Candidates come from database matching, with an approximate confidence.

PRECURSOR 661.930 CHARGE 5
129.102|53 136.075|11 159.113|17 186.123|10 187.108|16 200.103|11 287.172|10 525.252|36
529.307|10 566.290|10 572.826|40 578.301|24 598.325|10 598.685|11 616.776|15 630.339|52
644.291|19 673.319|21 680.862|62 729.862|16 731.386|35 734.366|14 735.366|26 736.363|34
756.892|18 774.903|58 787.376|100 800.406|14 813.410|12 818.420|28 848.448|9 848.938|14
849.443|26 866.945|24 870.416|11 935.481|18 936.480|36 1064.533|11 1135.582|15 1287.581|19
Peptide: TGKPVDMGGHHDLLDPSSTTDSTLVTPSQRR
Confidence in the match: probable, 90%
Calculated monoisotopic mass: 3304.6106 Da | From protein: D-alanyl-D-alanine dipeptidase (Amuc_1627, B2UM03) | Location: 166-196 | Observed mass: 3304.614 Da | Order not shown by the fragments: T1-K3, P4-D6, M7-D12, T23-R31
Assigned peaks: 186.123 [int GK]; 287.172 [b(3)]; 525.252 [b(15) 3+]; 529.307 [y(9) 2+]; 572.826 [y(10) 2+]; 578.301 [y(16) 3+]; 598.325 [b(6)]; 616.776 [b(12) 2+]; 630.339 [y(11) 2+]; 673.319 [b(13) 2+]; 680.862 [y(12) 2+]; 729.862 [b(14) 2+]; 731.386 [y(13) 2+]; 774.903 [y(14) 2+]; 787.376 [b(15) 2+]; 818.420 [y(15) 2+]; 866.945 [y(16) 2+]; 870.416 [b(17)-H2O 2+]

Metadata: Species: Akkermansia muciniphila ATCC BAA-835. Conditions of this sample: strain: MucT (ATCC BAA-835); material: cells; medium: basal medium; treatment: vehicle control; time: 12 h. The proteins underwent trypsin digestion. Mass spectrometer: Orbitrap Exploris 480. Fragmentation method: HCD.